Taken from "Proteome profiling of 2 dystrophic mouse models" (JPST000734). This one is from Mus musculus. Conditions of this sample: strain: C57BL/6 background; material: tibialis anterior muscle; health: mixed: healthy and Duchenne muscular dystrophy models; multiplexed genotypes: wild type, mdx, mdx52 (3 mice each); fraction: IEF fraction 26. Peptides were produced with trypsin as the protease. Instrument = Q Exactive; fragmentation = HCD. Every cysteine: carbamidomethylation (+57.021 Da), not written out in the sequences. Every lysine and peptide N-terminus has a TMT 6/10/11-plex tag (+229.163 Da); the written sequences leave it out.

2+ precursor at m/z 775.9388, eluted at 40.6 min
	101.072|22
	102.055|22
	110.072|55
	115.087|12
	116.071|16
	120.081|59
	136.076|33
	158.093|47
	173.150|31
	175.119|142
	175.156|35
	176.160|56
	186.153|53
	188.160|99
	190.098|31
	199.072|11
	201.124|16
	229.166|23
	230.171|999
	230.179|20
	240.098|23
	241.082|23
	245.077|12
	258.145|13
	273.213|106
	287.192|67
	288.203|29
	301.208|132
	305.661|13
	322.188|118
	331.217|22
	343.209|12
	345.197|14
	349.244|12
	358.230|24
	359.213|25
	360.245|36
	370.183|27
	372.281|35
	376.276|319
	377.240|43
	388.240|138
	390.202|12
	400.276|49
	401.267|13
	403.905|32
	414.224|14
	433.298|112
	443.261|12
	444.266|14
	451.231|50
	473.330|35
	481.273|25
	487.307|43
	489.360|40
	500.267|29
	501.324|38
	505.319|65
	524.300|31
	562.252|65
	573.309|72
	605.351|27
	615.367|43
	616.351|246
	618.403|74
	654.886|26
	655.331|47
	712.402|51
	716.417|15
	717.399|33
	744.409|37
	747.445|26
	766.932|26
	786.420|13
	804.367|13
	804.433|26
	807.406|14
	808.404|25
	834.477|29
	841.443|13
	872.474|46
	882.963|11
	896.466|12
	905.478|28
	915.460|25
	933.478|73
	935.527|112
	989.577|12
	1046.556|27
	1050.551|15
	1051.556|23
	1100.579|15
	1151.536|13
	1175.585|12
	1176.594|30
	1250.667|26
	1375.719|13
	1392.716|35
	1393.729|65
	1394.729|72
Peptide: ASLDTSELEK
Match confidence: near certain
Mods: only the fixed ones | Elemental formula: C61[13C]8H117N13[15N]2O24 | Precursor mass error: +1.6 ppm | Cleavages seen: 9 of 9 | Organism: Mus musculus | Measured neutral mass: 1549.863 Da | Order not shown by the fragments: none
Explained peaks:
  102.055 imm E
  230.171 intact tag
  273.213 a1
  301.208 b1
  360.245 a2
  376.276 y1
  388.240 b2
  473.330 a3
  487.307 y2-H2O
  501.324 b3
  505.319 y2
  616.351 b4
  618.403 y3
  717.399 b5
  747.445 y4
  766.932 p-H2O(2+)
  786.420 b6-H2O
  804.433 b6
  834.477 y5
  905.478 a7
  915.460 b7-H2O
  933.478 b7
  935.527 y6
  1046.556 b8
  1050.551 y7
  1250.667 y9